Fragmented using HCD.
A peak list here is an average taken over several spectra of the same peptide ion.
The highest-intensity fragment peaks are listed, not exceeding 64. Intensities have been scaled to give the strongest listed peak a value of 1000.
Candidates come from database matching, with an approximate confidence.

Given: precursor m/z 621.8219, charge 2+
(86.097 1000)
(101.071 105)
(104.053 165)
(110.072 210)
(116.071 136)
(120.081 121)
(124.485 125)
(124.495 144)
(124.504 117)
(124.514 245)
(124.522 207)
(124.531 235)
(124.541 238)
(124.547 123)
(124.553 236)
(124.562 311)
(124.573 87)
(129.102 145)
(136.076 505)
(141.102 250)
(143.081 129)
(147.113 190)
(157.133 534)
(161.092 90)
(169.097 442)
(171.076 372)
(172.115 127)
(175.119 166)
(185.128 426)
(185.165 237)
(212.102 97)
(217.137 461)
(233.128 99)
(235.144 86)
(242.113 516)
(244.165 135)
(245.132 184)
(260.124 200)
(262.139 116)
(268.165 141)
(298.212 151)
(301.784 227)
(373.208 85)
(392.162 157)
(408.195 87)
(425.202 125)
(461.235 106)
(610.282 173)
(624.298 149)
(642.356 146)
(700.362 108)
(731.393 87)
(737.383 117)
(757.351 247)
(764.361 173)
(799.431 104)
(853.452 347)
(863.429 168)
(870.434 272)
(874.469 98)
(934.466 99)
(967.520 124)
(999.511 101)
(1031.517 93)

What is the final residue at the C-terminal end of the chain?
Lysine, symbol K.

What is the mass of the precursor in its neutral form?
M = (m/z − 1.00728) × 2 = 1241.629 Da.

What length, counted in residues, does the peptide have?
A total of 11 residues.

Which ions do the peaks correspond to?
y1 at 147.113, y2 at 262.139, y3 at 425.202, y5 at 610.282, y6 at 757.351, y7 at 870.434, b3 at 260.124, b4 at 373.208, y1-H2O at 129.102, b2-H2O at 171.076, b3-H2O at 242.113, a2 at 161.092, AIL internal at 298.212, L/I immonium at 86.097, Q immonium at 101.071, F immonium at 120.081, Y immonium at 136.076

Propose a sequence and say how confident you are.
- STAILFGQYDK [99%]

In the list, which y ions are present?
y1, y2, y3, y5, y6 and y7.

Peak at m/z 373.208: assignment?
The peak at m/z 373.208 is the ion b4, which here means the first 4 residues (STAI), charge 1+.

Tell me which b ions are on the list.
b3 and b4.